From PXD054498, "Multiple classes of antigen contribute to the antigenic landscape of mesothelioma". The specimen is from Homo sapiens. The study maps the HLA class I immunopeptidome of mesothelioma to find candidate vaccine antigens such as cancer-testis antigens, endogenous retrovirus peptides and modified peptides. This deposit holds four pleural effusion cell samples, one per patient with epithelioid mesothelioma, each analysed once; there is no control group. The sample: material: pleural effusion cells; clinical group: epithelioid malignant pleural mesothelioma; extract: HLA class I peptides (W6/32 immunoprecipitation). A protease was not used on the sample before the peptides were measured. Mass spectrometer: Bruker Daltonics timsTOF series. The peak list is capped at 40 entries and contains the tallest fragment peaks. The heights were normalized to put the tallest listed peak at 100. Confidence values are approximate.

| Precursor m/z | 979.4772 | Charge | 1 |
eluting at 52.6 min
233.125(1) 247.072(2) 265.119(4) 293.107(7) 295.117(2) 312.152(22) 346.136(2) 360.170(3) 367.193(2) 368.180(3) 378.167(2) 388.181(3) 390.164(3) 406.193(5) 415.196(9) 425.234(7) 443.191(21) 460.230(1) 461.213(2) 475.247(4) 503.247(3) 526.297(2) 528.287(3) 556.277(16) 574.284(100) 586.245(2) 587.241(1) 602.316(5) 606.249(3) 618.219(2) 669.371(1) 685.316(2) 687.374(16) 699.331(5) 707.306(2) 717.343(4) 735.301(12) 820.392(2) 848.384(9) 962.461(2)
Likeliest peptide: YEIPVDML
Estimated confidence: 99%
Mods: none | Formula: C45H70N8O14S | Monoisotopic mass: 978.4732 Da | Precursor mass error: -3.4 ppm | Backbone bonds with an ion: 6 of 7 | Protein's organism: Homo sapiens | Residues the ladder does not order: Y1-E2
Explained peaks: 247.072 is internal-DM, 265.119 is a2, 293.107 is b2, 312.152 is internal-PVD, 346.136 is internal-VDM, 378.167 is y3, 406.193 is b3, 425.234 is internal-IPVD, 443.191 is internal-PVDM, 475.247 is a4, 503.247 is b4, 556.277 is y5-H2O, 574.284 is y5, 602.316 is b5, 669.371 is y6-H2O, 687.374 is y6, 699.331 is b6-H2O, 717.343 is b6, 820.392 is a7, 848.384 is b7, 962.461 is prec-NH3